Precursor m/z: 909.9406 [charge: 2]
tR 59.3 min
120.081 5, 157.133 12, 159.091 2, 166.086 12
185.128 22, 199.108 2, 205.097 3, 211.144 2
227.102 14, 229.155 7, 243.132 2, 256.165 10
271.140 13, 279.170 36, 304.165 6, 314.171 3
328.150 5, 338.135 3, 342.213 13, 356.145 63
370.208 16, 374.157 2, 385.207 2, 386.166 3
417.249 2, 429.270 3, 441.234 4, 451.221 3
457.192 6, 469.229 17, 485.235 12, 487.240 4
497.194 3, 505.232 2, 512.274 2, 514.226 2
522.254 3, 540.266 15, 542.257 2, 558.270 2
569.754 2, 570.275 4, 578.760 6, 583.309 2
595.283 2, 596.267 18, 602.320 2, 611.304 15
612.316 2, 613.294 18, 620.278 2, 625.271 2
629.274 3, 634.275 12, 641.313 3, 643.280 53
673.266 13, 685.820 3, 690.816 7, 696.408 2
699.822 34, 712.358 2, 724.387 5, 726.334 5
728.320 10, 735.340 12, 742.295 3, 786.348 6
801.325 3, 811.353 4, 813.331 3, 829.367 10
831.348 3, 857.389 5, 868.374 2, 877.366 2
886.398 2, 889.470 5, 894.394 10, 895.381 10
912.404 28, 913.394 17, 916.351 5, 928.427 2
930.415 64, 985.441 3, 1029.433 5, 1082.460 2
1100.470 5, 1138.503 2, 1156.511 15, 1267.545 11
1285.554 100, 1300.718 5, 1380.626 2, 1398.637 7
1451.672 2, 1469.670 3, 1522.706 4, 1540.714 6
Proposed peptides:
#1 VGNVDGADTTPEELAALF - confident
Modifications: none; Calculated monoisotopic mass: 1817.8683 Da; Bonds covered: 14 of 17; Measured neutral mass: 1817.867 Da; Order not fixed by the main ion series: V1-N3, P11-E12
Identified fragments: [(1285.554, "b13"), (930.415, "b10"), (356.145, "int PEE"), (279.170, "y2"), (912.404, "b10-H2O"), (185.128, "int LA"), (596.267, "b7-NH3"), (613.294, "b7"), (469.229, "int PEEL"), (913.394, "b10-NH3"), (370.208, "b4"), (1156.511, "b12"), (540.266, "int PEELA"), (611.304, "int PEELAA"), (227.102, "int PE"), (342.213, "a4"), (271.140, "b3"), (485.235, "b5"), (157.133, "int LA-CO"), (166.086, "y1"), (1267.545, "b13-H2O"), (728.320, "b8"), (829.367, "b9"), (256.165, "int LAA"), (1398.637, "b14"), (1540.714, "b16"), (457.192, "int TPEE"), (120.081, "immonium F"), (889.470, "y8"), (328.150, "int TPE"), (1522.706, "b16-H2O"), (811.353, "b9-H2O"), (386.166, "int GNVD"), (1469.670, "b15"), (338.135, "int PEE-H2O"), (314.171, "int ELA"), (243.132, "int EL"), (1380.626, "b14-H2O"), (199.108, "int TP"), (1451.672, "b15-H2O"), (1138.503, "b12-H2O"), (542.257, "b6"), (595.283, "b7-H2O"), (385.207, "int ELAA")]

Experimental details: The sample comes from Homo sapiens. Proteins were proteolysed with chymotrypsin. The instrument in this experiment was Q Exactive; ions were fragmented by HCD.